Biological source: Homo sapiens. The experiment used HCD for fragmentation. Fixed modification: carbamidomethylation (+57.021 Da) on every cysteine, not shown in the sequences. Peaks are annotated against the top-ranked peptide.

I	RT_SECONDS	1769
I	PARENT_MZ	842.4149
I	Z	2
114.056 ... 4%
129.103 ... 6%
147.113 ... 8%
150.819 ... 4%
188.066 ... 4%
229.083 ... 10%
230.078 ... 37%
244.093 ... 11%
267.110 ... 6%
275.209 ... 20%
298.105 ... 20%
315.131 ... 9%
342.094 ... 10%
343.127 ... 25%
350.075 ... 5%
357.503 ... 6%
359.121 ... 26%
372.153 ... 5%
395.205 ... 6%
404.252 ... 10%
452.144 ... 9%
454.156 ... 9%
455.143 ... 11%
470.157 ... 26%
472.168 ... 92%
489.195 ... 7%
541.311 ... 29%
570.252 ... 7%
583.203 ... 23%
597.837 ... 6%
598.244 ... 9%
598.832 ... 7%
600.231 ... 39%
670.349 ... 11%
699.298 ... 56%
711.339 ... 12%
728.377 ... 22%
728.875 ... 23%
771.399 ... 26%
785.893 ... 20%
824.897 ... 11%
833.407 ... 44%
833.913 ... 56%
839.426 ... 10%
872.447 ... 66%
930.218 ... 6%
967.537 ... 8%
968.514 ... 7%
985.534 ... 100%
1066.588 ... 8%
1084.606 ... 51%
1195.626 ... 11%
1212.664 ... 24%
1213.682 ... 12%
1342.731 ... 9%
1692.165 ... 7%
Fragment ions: 114.056: b1, 129.103: y1-H2O, 147.113: y1, 229.083: b2, 230.078: internal-DN, 244.093: internal-NE, 267.110: internal-EH, 275.209: y2, 315.131: a3, 343.127: b3, 359.121: internal-DNE, 372.153: internal-NEQ, 395.205: internal-HEK, 404.252: y3, 454.156: b4-H2O, 455.143: b4-NH3, 472.168: b4, 541.311: y4, 583.203: b5-NH3, 600.231: b5, 670.349: y5, 699.298: b6, 728.377: y12^2+, 728.875: y12^2+ 13C, 771.399: y6, 785.893: y13^2+, 833.407: precursor-H2O^2+, 833.913: precursor-H2O^2+ 13C, 872.447: y7, 968.514: y8-NH3, 985.534: y8, 1066.588: y9-H2O, 1084.606: y9, 1195.626: y10-NH3, 1212.664: y10
Candidate: (ac)-ADNEQVLTTEHEKK [0.99]
Modifications: acetylation on the N-terminus
Formula: C70H114N20O28
Mass error: +2.4 ppm
Bond coverage: 13 of 13
Species: Homo sapiens
Residues the ladder does not order: none